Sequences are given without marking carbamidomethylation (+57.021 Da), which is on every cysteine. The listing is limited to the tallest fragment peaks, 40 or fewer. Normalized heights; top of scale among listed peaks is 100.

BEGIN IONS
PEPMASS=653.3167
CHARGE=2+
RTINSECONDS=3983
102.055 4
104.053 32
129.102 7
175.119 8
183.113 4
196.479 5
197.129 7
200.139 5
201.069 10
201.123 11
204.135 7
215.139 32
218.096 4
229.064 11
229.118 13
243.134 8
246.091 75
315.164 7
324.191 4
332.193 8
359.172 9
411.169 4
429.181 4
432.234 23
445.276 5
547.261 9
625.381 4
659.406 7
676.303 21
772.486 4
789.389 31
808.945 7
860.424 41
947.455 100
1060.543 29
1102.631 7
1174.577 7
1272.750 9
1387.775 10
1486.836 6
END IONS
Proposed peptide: MNISALEDWAR, secure
Molecular formula: C56H88N16O18S | Mass error: +0.4 ppm | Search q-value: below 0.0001 | Precursor neutral mass: 1304.619 Da
Identified fragments:
| m/z | ion |
|---|---|
| 102.055 | Imm-E |
| 104.053 | Imm-M |
| 175.119 | y1 |
| 183.113 | int IS-18 |
| 201.123 | int IS |
| 215.139 | int LE-28 |
| 218.096 | a2 |
| 229.064 | b2-17 |
| 243.134 | int LE |
| 246.091 | b2 |
| 315.164 | int NIS |
| 359.172 | b3 |
| 429.181 | b4-17 |
| 432.234 | y3 |
| 547.261 | y4 |
| 676.303 | y5 |
| 789.389 | y6 |
| 860.424 | y7 |
| 947.455 | y8 |
| 1060.543 | y9 |
| 1174.577 | y10 |

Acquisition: The material is from Sordaria macrospora. Sample conditions: strain: R19027 (wild type); genotype: wild type; genome: PRJNA391581; material: mycelium; time: 7 days; medium: BMM liquid medium; method: trypsin digestion, pH 8. Enzyme used for proteolysis: trypsin.